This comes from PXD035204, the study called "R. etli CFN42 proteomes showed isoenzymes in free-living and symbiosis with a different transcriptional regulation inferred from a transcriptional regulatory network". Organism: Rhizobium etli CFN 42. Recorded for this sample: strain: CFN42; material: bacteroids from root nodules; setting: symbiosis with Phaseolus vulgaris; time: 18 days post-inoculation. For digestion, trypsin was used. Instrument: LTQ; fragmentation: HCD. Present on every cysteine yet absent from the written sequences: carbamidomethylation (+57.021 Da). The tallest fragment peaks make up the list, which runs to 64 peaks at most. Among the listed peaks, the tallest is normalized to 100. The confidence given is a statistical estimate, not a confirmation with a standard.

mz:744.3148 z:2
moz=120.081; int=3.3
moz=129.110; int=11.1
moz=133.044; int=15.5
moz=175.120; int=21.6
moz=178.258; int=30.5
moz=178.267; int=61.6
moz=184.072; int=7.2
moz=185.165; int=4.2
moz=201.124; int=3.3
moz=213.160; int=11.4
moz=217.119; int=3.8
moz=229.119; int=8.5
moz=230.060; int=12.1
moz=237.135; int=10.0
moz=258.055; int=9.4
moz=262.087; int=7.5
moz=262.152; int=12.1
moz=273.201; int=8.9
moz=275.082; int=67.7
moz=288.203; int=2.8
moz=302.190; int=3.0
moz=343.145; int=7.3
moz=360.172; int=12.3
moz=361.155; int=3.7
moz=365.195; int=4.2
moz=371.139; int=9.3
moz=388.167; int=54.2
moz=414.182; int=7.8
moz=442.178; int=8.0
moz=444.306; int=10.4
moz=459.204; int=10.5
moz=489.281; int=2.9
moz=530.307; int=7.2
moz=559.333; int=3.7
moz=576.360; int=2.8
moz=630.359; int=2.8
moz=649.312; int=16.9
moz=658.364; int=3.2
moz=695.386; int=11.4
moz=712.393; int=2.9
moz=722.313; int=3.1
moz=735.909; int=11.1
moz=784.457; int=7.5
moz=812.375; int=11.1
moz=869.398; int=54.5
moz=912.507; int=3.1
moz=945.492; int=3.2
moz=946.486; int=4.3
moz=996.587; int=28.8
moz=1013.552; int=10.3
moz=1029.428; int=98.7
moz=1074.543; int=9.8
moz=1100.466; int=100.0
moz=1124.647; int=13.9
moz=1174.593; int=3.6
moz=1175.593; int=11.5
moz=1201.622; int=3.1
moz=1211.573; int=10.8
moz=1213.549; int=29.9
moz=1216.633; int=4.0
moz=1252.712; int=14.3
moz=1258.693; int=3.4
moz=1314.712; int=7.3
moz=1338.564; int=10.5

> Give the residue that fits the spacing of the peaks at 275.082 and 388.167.
A residue mass of 113.084, that of leucine or isoleucine (L/I), matches the observed gap of 113.085.

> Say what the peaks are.
y1 (175.120); y2 (262.152); y4 (489.281); y5 (649.312); y6 (812.375); y7 (869.398); y8 (1029.428); y9 (1100.466); y10 (1213.549); b2 (275.082); b3 (388.167); b4 (459.204); b2-NH3 (258.055); b3-NH3 (371.139); b4-NH3 (442.178); a1 (133.044); a3 (360.172)

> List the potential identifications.
CNLACGYCQVSR
Probability correct: 0.99

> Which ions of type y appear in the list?
y1, y2, y4, y5, y6, y7, y8, y9 and y10.